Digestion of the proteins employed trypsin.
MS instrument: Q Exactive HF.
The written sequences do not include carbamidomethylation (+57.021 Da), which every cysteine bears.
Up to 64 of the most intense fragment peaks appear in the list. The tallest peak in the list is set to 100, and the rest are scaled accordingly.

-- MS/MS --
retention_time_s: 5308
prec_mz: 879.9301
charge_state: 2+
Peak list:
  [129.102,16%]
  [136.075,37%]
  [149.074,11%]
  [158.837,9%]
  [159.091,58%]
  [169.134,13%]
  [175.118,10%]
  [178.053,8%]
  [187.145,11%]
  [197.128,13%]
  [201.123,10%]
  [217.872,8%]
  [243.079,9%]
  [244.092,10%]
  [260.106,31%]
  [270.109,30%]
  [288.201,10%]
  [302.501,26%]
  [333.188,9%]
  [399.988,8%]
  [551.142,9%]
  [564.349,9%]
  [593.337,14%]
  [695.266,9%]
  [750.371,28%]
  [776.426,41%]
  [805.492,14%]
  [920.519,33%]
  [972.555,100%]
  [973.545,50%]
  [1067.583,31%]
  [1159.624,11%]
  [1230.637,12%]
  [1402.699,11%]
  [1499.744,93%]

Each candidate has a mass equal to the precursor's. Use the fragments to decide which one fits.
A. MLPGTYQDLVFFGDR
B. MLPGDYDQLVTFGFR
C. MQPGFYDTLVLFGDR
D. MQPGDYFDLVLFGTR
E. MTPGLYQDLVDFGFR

Chosen: D (MQPGDYFDLVLFGTR). How many b and y ions does each candidate match? 1 for A, 1 for B, 6 for C, 11 for D and 1 for E.

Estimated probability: 99%
Annotation: 136.08 -> Imm-Y, 175.12 -> y1, 243.08 -> b2-NH3, 260.11 -> b2, 270.11 -> PGD internal, 333.19 -> y3, 593.34 -> y5, 695.27 -> PGDYFD internal, 750.37 -> y13²⁺, 805.49 -> y7, 920.52 -> y8, 1067.58 -> y9, 1230.64 -> y10, 1402.70 -> y12, 1499.74 -> y13